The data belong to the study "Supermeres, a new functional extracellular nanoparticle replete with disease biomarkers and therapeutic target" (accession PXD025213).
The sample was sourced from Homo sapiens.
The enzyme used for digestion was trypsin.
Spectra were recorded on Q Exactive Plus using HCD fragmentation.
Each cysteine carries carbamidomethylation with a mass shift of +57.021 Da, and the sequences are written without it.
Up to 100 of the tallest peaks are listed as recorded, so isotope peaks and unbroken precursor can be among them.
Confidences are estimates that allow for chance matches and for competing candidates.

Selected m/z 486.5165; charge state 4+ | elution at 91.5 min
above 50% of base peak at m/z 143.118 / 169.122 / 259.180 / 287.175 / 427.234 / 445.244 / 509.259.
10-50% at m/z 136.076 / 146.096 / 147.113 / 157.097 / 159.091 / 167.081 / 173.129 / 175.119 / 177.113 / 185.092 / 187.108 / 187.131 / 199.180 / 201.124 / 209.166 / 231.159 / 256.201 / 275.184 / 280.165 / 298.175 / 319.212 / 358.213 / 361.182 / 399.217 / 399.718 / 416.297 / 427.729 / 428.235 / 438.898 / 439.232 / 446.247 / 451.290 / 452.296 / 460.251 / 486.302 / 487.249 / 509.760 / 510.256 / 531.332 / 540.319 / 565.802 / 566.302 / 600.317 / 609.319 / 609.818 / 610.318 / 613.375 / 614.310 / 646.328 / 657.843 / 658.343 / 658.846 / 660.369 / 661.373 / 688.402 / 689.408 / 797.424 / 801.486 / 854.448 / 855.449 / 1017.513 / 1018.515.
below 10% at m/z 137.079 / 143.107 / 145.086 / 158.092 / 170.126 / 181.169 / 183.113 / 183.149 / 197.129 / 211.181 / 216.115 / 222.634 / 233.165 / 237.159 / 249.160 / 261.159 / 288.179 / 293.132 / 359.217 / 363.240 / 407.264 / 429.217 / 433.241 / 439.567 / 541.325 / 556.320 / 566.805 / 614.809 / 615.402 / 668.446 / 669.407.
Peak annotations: 175.119 y1, 416.297 y3, 660.369 y5, 797.424 y6, 399.217 y6²⁺, 854.448 y7, 427.729 y7²⁺, 1017.513 y8, 509.259 y8²⁺, 565.802 y9²⁺, 609.319 y10²⁺, 657.843 y11²⁺, 438.898 y11³⁺, 287.175 b2, 358.213 b3, 445.244 b4, 158.092 y1-NH3, 600.317 y10-H2O²⁺, 427.234 b4-H2O, 540.319 b5-H2O, 259.180 a2, 157.097 int. PS-CO, 167.081 int. PS-H2O, 173.129 int. SI-CO, 183.113 int. SI-H2O, 185.092 int. PS, 201.124 int. SI, 280.165 int. PSI-H2O, 298.175 int. PSI, 136.076 Imm-Y, 137.079 Imm-Y iso1, 288.179 b2 iso1, 359.217 b3 iso1, 399.718 y6²⁺ iso1, 428.235 b4-H2O iso1, 439.232 y11³⁺ iso1, 439.567 y11³⁺ iso2, 446.247 b4 iso1, 509.760 y8²⁺ iso1, 541.325 b5-H2O iso1, 566.302 y9²⁺ iso1, 566.805 y9²⁺ iso2, 609.818 y10²⁺ iso1, 610.318 y10²⁺ iso2, 658.343 y11²⁺ iso1, 658.846 y11²⁺ iso2, 661.373 y5 iso1, 855.449 y7 iso1, 1018.515 y8 iso1
Best hit: (+26.02)-IFASIAPSIYGHEDIKR
Match probability: 0.90
Error: +2.9 ppm
Explained intensity: 62%
Source protein: DNA replication licensing factor MCM2 (MCM2, P49736)
Organism: Homo sapiens
Neutral mass: 1942.037 Da
Order taken from the database: I1-F2, I5-A6, E13-D14, I15-K16